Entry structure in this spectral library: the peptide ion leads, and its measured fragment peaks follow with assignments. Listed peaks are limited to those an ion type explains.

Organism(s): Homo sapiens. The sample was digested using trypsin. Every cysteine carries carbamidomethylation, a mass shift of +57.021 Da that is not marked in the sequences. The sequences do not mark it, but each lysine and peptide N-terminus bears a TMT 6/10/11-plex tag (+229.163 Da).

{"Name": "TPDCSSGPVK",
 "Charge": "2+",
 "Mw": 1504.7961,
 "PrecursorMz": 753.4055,
 "ms2": {"230.1700": [1000, "whole tag"],"303.2223": [122, "a1"],"331.2187": [422, "b1"],"376.2758": [302, "y1"],"543.2964": [190, "b3"],"572.3960": [61, "y3"],"629.4232": [178, "y4"],"703.3350": [59, "b4"],"963.5057": [82, "y7"],"1175.6028": [205, "y9"]}}
Confidence in the match: firm, 99%

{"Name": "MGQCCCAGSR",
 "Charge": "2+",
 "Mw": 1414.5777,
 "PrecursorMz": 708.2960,
 "ms2": {"112.0873": [135, "immonium R-NH3"],"133.0431": [269, "immonium C(cam)"],"157.1094": [25, "y1-H2O"],"158.0922": [235, "y1-NH3"],"175.1191": [402, "y1"],"186.0872": [23, "int. GQ"],"230.1701": [1000, "whole tag"],"232.0757": [30, "int. CA"],"245.1238": [86, "y2-NH3"],"262.1514": [34, "y2"],"289.0969": [26, "int. QC"],"302.1457": [89, "y3-NH3"],"319.1708": [38, "y3"],"321.0685": [82, "int. CC"],"333.2164": [232, "a1"],"346.1178": [42, "int. GQC"],"361.2086": [252, "b1"],"373.1827": [25, "y4-NH3"],"390.2085": [95, "y4"],"418.2369": [156, "b2"],"518.2942": [94, "a3"],"533.2136": [34, "y5-NH3"],"546.2903": [266, "b3"],"550.2365": [40, "y5"],"678.3256": [109, "a4"],"693.2344": [25, "y6-NH3"],"699.2926": [24, "prec-H2O++"],"706.3172": [214, "b4"],"710.2725": [78, "y6"],"838.3601": [84, "a5"],"866.3478": [130, "b5"],"870.3007": [123, "y7"],"998.3802": [214, "a6"],"1026.3837": [110, "b6"],"1038.3590": [44, "y9-NH3"],"1055.3834": [376, "y9"],"1069.4232": [83, "a7"],"1097.4109": [92, "b7"],"1154.4357": [43, "b8"]}}
Confidence in the match: firm, 99%

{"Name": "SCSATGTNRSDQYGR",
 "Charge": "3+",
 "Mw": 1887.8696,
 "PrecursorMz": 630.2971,
 "ms2": {"112.0873": [395, "immonium R-NH3"],"133.0425": [145, "immonium C(cam)"],"136.0757": [371, "immonium Y"],"158.0923": [450, "y1-NH3"],"175.1187": [1000, "y1"],"215.1140": [137, "y2-NH3"],"230.1698": [487, "whole tag"],"232.1412": [148, "y2"],"244.0926": [475, "int. DQ"],"477.2256": [119, "b2"],"523.2628": [794, "y4"],"564.2639": [457, "b3"],"607.3065": [90, "a4"],"635.2980": [184, "b4"],"683.8158": [322, "b11++"],"725.3174": [153, "y6"],"736.3495": [108, "b5"],"747.8533": [124, "b12++"],"978.4329": [129, "y8-NH3"],"1136.5050": [302, "y10-NH3"]}}
Confidence in the match: firm, 99%